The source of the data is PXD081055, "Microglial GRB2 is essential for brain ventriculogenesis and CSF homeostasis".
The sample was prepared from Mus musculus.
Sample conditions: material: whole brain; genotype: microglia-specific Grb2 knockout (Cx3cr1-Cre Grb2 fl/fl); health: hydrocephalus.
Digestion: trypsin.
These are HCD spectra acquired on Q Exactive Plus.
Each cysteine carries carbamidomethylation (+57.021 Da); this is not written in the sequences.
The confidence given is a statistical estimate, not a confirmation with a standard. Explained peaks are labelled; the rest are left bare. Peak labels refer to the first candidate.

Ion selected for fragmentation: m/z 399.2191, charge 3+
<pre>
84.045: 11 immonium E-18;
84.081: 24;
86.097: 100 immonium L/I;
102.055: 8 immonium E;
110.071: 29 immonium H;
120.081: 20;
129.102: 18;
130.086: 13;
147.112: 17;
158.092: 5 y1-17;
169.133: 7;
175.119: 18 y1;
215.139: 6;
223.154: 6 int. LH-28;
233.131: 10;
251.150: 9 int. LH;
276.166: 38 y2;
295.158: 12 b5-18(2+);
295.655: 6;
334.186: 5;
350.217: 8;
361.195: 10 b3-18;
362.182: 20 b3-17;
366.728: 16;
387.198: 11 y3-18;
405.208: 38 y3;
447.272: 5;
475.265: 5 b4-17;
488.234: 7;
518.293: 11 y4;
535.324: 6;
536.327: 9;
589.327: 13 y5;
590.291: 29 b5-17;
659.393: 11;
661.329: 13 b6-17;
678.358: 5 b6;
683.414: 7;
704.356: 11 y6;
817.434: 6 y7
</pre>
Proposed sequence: QLHIDALETR [99%]
Molecular formula: C51H86N16O17; Theoretical neutral mass: 1194.6357 Da; Precursor mass error: -0.2 ppm; Backbone bonds with an ion: 7 of 9; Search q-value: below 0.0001; From protein: Sorting nexin-16 (Snx16, Q8C080); Protein positions: 262-271; Organism: Mus musculus; Precursor neutral mass: 1194.635 Da